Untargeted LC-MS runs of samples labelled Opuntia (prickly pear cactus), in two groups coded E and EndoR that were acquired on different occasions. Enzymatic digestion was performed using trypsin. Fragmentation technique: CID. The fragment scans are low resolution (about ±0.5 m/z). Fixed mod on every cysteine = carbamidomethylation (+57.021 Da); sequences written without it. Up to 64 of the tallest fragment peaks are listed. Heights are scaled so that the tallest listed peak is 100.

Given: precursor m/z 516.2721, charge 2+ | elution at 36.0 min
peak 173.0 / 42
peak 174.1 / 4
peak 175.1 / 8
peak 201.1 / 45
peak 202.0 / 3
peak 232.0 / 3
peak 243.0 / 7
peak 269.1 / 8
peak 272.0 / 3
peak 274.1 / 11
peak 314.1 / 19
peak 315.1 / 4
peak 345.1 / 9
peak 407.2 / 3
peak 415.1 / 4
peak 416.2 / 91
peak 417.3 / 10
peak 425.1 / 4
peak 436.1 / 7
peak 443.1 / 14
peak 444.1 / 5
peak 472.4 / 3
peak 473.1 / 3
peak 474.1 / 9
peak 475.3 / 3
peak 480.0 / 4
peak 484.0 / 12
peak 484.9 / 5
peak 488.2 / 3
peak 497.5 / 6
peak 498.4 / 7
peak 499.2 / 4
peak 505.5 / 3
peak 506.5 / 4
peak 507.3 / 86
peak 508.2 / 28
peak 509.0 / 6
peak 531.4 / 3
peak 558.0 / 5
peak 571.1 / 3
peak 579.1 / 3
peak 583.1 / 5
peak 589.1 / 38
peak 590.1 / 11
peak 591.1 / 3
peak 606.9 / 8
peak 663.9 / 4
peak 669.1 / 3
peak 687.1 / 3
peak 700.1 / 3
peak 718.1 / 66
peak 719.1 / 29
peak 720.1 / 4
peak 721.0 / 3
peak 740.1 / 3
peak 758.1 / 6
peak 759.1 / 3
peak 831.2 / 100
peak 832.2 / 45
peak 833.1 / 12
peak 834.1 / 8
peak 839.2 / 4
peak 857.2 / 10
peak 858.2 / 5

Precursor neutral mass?
Multiplying (m/z − 1.00728) by 2 gives a neutral mass of 1030.530 Da.

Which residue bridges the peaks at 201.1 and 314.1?
The spacing of 113.0 matches leucine or isoleucine (L/I), whose residue mass is 113.1.

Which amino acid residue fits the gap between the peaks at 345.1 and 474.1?
Observed 129.0, residue mass 129.0, matched to glutamate (E).

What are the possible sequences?
SLLEDEAVR (99%)

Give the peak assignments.
ion	m/z
a2	173.0
y1	175.1
b2	201.1
y2	274.1
b3	314.1
y3	345.1
y7^2	416.2
b4-18	425.1
b4	443.1
b4+i	444.1
y4	474.1
y4+i	475.3
precursor-18^2	507.3
b5	558.0
y5-18	571.1
y5	589.1
y5+i	590.1
b6-18	669.1
b6	687.1
y6	718.1
y6+i	719.1
b7-18	740.1
b7	758.1
b7+i	759.1
y7	831.2
y7+i	832.2
b8-18	839.2
b8	857.2
b8+i	858.2